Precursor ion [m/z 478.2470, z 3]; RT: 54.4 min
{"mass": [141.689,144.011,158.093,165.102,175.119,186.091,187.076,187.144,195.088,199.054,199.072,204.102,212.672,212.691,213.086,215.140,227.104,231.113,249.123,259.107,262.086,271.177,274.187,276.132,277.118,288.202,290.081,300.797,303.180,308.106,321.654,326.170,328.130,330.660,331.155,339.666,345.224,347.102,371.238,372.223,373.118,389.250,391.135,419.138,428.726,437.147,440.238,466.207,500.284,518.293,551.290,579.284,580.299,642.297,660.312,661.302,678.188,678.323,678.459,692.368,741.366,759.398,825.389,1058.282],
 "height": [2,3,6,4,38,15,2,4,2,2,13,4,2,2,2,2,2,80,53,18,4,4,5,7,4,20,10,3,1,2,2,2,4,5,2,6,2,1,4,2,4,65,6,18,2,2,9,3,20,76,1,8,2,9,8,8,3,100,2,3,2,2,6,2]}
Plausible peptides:
#1 HGVDGILVSN(+0.98)HGAR [toss-up]
Marked peaks: 175.12 is y1+, 642.30 is y6+, 440.24 is y4+, 579.28 is b6+, 158.09 is y1-NH3+, 466.21 is b5+, 692.37 is b7+, 195.09 is b2+, 321.65 is y6++, 741.37 is y7+, 303.18 is y3+

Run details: Species of origin: Rattus norvegicus. Conditions of this sample: strain: Sprague-Dawley; material: liver; treatment: none (standard diet alone); dose: 0 mg/kg body weight; medium: standard diet; time: 12 weeks. Proteins were cut into peptides with trypsin. Setup: Q Exactive, HCD.